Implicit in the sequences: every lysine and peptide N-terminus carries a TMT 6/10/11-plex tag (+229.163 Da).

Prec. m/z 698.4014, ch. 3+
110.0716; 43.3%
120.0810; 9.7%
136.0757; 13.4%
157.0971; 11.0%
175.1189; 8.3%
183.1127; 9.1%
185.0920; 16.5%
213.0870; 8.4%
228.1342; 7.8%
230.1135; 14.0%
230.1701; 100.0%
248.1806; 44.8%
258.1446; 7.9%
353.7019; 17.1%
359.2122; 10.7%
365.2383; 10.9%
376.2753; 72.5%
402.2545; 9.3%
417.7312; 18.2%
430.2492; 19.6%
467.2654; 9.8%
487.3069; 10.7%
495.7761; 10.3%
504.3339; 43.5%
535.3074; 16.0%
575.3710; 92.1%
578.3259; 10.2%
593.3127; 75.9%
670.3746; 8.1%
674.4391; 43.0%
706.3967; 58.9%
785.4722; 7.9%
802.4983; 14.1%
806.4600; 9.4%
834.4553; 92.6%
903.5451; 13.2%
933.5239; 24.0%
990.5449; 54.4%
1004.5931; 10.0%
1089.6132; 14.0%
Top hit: EAYLQVGVTTQVAQK
Certainty: very strong
Could also be: none in contention
Mass error: -5.3 ppm
Intensity explained: 78%
Cleavages seen: 14 of 14
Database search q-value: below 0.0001
Protein match: Carboxylic ester hydrolase (LOC100051065, A0A3Q2LAR7)
Taxon: Equus caballus
Observed mass: 2092.182 Da
Residues whose order the peaks leave open: none
Peak identities: 376.2753 = y(1) | 504.3339 = y(2) | 575.3710 = y(3) | 674.4391 = y(4) | 802.4983 = y(5) | 903.5451 = y(6) | 1004.5931 = y(7) | 359.2122 = b(1) | 430.2492 = b(2) | 593.3127 = b(3) | 706.3967 = b(4) | 834.4553 = b(5) | 933.5239 = b(6) | 990.5449 = b(7) | 1089.6132 = b(8) | 487.3069 = y(2)-NH3 | 785.4722 = y(5)-NH3 | 402.2545 = a(2) | 806.4600 = a(5) | 157.0971 = internal-VG | 228.1342 = internal-QV | 230.1135 = internal-TQ | 258.1446 = internal-GVT | 136.0757 = Y immonium | 230.1701 = intact tag

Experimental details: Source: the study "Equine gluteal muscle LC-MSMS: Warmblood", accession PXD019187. Taxon: Equus caballus. The study asks which molecular changes drive myofibrillar myopathy (MFM) in Warmblood horses. Gluteus medius biopsies from 5 MFM and 4 control Warmblood horses were profiled by TMT10 quantitative proteomics alongside a separate mRNA-seq dataset. enzyme=trypsin. Instrument of acquisition: Q Exactive HF.